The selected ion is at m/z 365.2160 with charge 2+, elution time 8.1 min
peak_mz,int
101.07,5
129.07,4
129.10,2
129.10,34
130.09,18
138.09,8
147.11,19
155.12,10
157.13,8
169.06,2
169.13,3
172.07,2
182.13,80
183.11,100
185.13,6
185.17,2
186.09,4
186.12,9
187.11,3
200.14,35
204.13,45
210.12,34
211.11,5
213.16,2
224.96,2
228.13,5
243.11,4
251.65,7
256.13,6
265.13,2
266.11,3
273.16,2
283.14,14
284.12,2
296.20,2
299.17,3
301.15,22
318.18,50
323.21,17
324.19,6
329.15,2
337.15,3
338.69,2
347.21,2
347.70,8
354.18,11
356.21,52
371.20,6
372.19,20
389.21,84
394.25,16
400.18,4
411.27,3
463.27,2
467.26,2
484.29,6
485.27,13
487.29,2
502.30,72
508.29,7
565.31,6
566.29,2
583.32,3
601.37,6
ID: QVLANGK
Certainty: very strong
Matched intensity: 69%
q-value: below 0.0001
Neutral mass: 728.417 Da
Order taken from the database: none
What each peak is: 389.21 y4, 502.30 y5, 356.21 precursor-H2O^2, 318.18 y3, 204.13 y2, 200.14 a2, 129.10 y1-H2O, 210.12 b2-H2O, 301.15 y3-NH3, 372.19 y4-NH3, 147.11 y1, 130.09 y1-NH3, 323.21 b3-H2O, 394.25 b4-H2O, 485.27 y5-NH3, 186.12 y2-H2O, 157.13 internal LA-CO, 508.29 b5-H2O, 251.65 y5^2, 565.31 b6-H2O, 185.13 internal LA, 324.19 b3-NH3, 371.20 y4-H2O, 601.37 y6, 211.11 b2-NH3, 228.13 b2, 101.07 a1, 186.09 internal AN, 243.11 internal ANG, 583.32 b6, 299.17 internal LAN, 187.11 y2-NH3, 213.16 internal VL, 566.29 b6-NH3, 185.17 internal VL-CO, 172.07 internal NG

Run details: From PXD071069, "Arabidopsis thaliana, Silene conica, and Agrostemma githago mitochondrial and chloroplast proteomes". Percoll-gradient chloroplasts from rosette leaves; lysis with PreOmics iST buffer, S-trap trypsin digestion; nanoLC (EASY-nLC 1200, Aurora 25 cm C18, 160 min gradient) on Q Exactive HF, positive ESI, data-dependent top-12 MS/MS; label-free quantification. Recorded for this sample: organism: Arabidopsis thaliana; strain: Col-0; material: purified chloroplasts from rosette leaves; time: about 9 weeks after sowing; medium: potting mix, short day (10 h light); extract: PreOmics iST lysis, S-trap tryptic digest. Protein cleavage by trypsin. Mass spectrometer: Q Exactive HF. Fragmentation method: HCD.